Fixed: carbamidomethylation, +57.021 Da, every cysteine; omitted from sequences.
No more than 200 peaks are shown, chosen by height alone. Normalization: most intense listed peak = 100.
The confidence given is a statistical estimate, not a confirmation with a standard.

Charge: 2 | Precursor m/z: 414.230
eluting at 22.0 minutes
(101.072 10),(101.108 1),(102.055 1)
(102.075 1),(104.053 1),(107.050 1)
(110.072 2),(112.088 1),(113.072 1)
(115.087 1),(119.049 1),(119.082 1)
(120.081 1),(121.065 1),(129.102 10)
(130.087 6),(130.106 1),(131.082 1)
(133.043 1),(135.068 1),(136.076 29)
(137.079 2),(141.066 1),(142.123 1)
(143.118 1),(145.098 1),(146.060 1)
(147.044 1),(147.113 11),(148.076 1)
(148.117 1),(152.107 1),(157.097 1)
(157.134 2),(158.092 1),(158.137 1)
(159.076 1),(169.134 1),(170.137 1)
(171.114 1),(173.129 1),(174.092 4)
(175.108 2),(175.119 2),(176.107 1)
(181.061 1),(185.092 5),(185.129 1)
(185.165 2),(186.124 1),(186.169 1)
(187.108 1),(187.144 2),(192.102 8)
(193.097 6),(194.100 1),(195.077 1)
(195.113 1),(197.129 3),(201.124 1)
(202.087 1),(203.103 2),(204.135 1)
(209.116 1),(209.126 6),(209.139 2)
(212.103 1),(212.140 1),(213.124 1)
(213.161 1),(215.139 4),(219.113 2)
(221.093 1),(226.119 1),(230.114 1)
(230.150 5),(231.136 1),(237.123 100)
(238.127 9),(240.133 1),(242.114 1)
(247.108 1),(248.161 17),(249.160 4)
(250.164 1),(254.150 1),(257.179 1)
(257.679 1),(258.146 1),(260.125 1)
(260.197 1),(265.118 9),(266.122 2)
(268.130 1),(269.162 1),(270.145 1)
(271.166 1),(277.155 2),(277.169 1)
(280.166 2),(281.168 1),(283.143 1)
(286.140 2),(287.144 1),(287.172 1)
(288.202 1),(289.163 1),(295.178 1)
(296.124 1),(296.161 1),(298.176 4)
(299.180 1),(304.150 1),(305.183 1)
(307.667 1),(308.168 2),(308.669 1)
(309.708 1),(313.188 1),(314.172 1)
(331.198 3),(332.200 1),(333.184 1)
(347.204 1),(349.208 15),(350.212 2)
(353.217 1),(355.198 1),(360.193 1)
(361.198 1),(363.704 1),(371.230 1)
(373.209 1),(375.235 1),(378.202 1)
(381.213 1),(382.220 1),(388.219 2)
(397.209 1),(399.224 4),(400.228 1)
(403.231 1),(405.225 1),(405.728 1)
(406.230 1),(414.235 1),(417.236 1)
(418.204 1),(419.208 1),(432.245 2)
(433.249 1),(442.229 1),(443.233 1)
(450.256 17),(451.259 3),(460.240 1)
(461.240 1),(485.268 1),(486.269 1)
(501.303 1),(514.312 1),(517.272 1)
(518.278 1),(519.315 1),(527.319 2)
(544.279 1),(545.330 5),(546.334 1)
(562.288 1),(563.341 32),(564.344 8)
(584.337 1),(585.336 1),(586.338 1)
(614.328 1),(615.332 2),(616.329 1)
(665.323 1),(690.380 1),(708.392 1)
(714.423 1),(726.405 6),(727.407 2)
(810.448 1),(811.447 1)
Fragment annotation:
ion	m/z
immonium K	101.108
y1-H2O	129.102
y1-NH3	130.087
y1-H2O isotope	130.106
immonium Y	136.076
immonium Y isotope	137.079
y1	147.113
y1 isotope	148.117
internal TT-CO	175.108
internal TT-H2O	185.092
internal LT-CO	187.144
internal LT-H2O	197.129
internal TT	203.103
internal LT	215.139
y2-H2O	230.150
y2-NH3	231.136
a2	237.123
a2 isotope	238.127
b2-H2O	247.108
y2	248.161
internal YL-CO	249.160
internal YL-CO isotope	250.164
b2	265.118
b2 isotope	266.122
internal YL	277.155
internal TTT-H2O	286.140
internal TTT-H2O isotope	287.144
internal TTT	304.150
y3-H2O	331.198
y3-H2O isotope	332.200
y3	349.208
y3 isotope	350.212
b3-H2O	360.193
b3-H2O isotope	361.198
y6 2+	363.704
b3	378.202
prec-H2O 2+	405.225
prec-H2O 2+ isotope	405.728
internal LTTT	417.236
y4-H2O	432.245
y4-H2O isotope	433.249
y4	450.256
y4 isotope	451.259
y5-H2O	545.330
y5-H2O isotope	546.334
b5-H2O	562.288
y5	563.341
y5 isotope	564.344
y6-H2O	708.392
y6	726.405
y6 isotope	727.407
Possible identities:
1) TYLTTTK | confident, 99%
PTMs: none; Molecular formula: C37H62N8O13; Theoretical neutral mass: 826.4436 Da; Share of listed intensity explained: 73%; Bonds covered: 6 of 6; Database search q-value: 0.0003; Observed mass: 826.445 Da; Order not shown by the fragments: none

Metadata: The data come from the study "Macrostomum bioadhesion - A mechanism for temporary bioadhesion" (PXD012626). Organism: Macrostomum lignano. Recorded for this sample: strain: DV1; material: tail tissue; extract: deglycosylated. Proteolytic enzyme: trypsin. For these measurements the instrument was Q Exactive and fragmentation was done by HCD.